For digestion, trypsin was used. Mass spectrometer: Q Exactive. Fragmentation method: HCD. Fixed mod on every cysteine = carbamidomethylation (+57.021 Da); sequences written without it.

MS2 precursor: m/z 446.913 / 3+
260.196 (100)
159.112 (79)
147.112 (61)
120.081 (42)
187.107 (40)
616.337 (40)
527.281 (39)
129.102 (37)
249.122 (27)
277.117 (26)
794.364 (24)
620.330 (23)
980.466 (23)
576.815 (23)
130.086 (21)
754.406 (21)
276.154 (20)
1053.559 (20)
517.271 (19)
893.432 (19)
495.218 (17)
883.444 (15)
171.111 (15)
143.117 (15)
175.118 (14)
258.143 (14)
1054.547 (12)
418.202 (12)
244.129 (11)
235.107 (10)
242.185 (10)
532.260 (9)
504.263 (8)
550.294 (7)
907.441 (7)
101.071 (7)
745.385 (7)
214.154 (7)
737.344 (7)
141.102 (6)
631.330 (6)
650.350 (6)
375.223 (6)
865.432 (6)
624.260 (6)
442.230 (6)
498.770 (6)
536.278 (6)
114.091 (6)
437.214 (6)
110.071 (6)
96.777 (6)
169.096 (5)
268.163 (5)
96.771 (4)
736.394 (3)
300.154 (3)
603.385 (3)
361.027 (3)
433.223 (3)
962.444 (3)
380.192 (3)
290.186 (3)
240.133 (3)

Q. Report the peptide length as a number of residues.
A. A total of 12 residues.

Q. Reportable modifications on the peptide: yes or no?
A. No, none.

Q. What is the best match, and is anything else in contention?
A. VSVGLEHIEDIK
How sure: almost certain, 99%
Next best: -

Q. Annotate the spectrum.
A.
110.071,Imm-H
129.102,y1-H2O
130.086,y1-NH3
143.117,internal-GL-CO
147.112,y1
159.112,a2
169.096,b2-H2O
171.111,internal-GL
187.107,b2
242.185,y2-H2O
244.129,internal-SVG
260.196,y2
268.163,b3-H2O
300.154,internal-GLE
375.223,y3
380.192,internal-LEH
433.223,y7-H2O++
437.214,internal-GLEH
442.230,y7++
495.218,internal-HIED
498.770,y8++
504.263,y4
527.281,y9++
576.815,y10++
620.330,y11++
736.394,y6-H2O
754.406,y6
865.432,y7-H2O
883.444,y7
1053.559,y9

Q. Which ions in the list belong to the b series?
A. b2.